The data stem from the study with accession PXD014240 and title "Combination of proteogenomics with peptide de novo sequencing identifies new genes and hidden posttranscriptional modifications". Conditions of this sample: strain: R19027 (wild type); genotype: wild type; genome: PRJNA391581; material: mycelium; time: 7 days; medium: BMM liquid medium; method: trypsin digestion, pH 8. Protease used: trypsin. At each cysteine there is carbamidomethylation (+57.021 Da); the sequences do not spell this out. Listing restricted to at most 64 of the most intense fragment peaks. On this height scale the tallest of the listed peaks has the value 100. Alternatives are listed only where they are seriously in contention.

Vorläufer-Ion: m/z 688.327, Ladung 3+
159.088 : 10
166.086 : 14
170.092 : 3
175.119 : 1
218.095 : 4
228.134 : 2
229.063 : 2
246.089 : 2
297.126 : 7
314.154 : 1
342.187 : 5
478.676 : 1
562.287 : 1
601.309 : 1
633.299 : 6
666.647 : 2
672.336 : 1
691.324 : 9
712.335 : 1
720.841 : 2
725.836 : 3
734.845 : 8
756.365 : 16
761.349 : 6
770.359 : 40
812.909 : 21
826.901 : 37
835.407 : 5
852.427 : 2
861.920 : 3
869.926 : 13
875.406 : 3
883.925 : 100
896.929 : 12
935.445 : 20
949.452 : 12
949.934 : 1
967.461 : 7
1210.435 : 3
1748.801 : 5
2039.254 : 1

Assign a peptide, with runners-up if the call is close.
AGGRPGLGGEDREESALNMF
Estimated confidence: 99%

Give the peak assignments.
y1 +F = 166.086, y2 +M = 297.126, b4 = 342.187, b10 = 852.427, b11 +D = 967.461, b12++ +R = 562.287, b14++ +EE = 691.324, b15++ +S = 734.845, b16++ +A = 770.359, b17++ +L = 826.901, b18++ +N = 883.925, b19++ +M = 949.452, b10-NH3 = 835.407, b15-H2O++ = 725.836, b16-H2O++ = 761.349, b18-NH3++ = 875.406, int NM-CO = 218.095, int LN = 228.134, int NM = 246.089

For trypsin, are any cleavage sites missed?
Missed after R12; count 1.

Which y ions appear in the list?
y1 and y2.

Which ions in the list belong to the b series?
b4, b10, b11, b12, b14, b15, b16, b17, b18 and b19.